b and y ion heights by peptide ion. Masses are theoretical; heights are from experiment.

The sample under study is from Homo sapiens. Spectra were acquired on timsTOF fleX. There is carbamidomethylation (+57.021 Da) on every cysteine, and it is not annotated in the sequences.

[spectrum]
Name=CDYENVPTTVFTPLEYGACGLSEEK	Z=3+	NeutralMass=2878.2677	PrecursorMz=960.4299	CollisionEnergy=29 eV
#mz,norm. int.,Ion
405.198,0.50,y3
492.230,0.73,y4
568.171,0.56,b4
605.314,0.32,y5
621.769,0.82,y11++
662.336,0.40,y6
682.214,0.08,b5
726.837,0.91,y13++
777.361,0.75,y14++
781.282,0.44,b6
822.366,1.00,y7
850.895,0.64,y15++
893.403,0.44,y8
900.430,0.53,y16++
950.425,0.11,y9
950.953,0.47,y17++
979.383,0.37,b8
1050.004,0.42,y19++
1080.430,0.19,b9
1113.488,0.21,y10
1326.567,0.19,b11
1427.615,0.52,b12
1452.667,0.23,y13

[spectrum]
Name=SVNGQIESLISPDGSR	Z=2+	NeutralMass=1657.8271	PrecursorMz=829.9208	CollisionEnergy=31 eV
#mz,norm. int.,Ion
301.151,0.16,b3
319.172,0.18,y3
358.172,0.15,b4
434.199,0.27,y4
486.231,0.23,b5
531.252,0.56,y5
599.315,0.20,b6
618.284,1.00,y6
728.357,0.25,b7
731.368,0.62,y7
815.389,0.26,b8
844.452,0.23,y8
928.473,0.14,b9
931.484,0.23,y9
1041.557,0.45,b10
1060.527,0.18,y10
1128.589,0.28,b11
1173.611,0.12,y11
1225.642,0.06,b12
1301.670,0.12,y12
1358.691,0.23,y13
1472.734,0.08,y14

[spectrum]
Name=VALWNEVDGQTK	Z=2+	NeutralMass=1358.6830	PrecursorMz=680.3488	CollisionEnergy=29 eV
#mz,norm. int.,Ion
248.160,1.00,y2
284.197,0.46,b3
376.219,0.52,y3
548.267,0.48,y5
584.319,0.43,b5
647.336,0.48,y6
713.362,0.45,b6
776.378,0.50,y7
812.430,0.24,b7
890.421,0.58,y8
984.479,0.43,b9
1076.501,0.45,y9
1189.585,0.07,y10

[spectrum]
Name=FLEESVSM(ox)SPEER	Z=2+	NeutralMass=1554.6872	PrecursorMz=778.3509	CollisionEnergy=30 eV
#mz,norm. int.,Ion
433.204,0.96,y3
519.245,0.37,b4
617.289,0.20,y5
851.356,0.67,y7
950.425,1.00,y8
1026.445,1.00,b9
1252.540,0.81,b11

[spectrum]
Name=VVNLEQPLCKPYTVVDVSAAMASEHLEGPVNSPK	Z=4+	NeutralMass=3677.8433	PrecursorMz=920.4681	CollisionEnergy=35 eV
#mz,norm. int.,Ion
313.187,0.76,b3
426.271,0.42,b4
555.314,0.39,b5
639.847,0.65,b11++
682.844,0.42,y13++
683.372,1.00,b6
780.425,0.58,b7
821.437,0.49,b14++
827.426,0.59,y8
862.917,0.60,y17++
870.971,0.48,b15++
912.451,0.55,y18++
928.485,0.56,b16++
969.965,0.61,y19++
1019.499,0.08,y20++
1069.033,0.43,y21++
1092.572,0.66,b20++
1181.635,0.26,b10

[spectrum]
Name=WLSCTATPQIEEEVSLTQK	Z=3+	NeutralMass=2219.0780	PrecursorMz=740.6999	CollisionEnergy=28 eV
#mz,norm. int.,Ion
376.219,0.51,y3
576.335,1.00,y5
675.404,0.71,y6
700.867,0.79,y12++
719.318,0.48,b6
820.366,1.00,b7
933.489,0.32,y8
960.965,0.69,y17++
1045.477,0.56,b9
1062.531,0.67,y9
1158.561,0.12,b10
1175.615,0.54,y10